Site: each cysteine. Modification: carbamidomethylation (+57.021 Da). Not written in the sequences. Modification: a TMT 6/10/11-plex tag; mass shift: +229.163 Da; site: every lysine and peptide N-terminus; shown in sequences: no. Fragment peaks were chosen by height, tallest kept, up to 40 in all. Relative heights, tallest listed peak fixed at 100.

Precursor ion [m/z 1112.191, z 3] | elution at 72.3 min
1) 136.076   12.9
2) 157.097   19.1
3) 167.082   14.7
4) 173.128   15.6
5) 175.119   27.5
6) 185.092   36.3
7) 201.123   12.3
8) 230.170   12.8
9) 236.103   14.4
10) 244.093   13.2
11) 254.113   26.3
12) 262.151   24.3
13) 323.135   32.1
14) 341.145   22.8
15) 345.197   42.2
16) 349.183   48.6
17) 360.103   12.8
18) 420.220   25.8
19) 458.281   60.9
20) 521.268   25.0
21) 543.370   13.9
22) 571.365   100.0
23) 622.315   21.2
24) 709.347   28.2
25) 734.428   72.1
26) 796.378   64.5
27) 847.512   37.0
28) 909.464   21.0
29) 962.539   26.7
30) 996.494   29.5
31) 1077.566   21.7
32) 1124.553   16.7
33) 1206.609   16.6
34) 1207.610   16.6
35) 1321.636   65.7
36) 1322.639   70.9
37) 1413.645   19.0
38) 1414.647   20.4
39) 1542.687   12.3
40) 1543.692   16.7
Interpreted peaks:
  175.119 y1
  262.151 y2
  349.183 y3
  420.220 y4
  521.268 y5
  622.315 y6
  709.347 y7
  796.378 y8
  909.464 y9
  996.494 y10
  1124.553 y11
  1413.645 y14
  1542.687 y15
  345.197 b1
  458.281 b2
  571.365 b3
  734.428 b4
  847.512 b5
  962.539 b6
  1077.566 b7
  1206.609 b8
  1321.636 b9
  543.370 a3
  157.097 int. PS-28
  167.082 int. PS-18
  173.128 int. SI-28
  185.092 int. PS
  201.123 int. SI
  244.093 int. DQ
  360.103 int. DDE
  136.076 imm(Y)
  230.170 tag ion
  1207.610 b8 M+1
  1322.639 b9 M+1
  1414.647 y14 M+1
  1543.692 y15 M+1
Peptide call: DLIYIDDEDPSSSIESSDQSLSSTTASSR (0.90)
Elemental formula: C134[13C]4H221N34[15N]O60 | Calculated mass: 3333.5423 Da | Share of listed intensity explained: 92% | Residues whose order the peaks leave open: P10-I14, S16-D18

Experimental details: The sample was sourced from Mus musculus. Sample conditions: material: CD4+ T cell blasts; extract: streptavidin affinity purification; mixed: p110δ-AviTag vs control pull-down, unstimulated vs TCR-stimulated. Proteins were digested with trypsin. Acquisition details: instrument Q Exactive Plus, fragmentation HCD.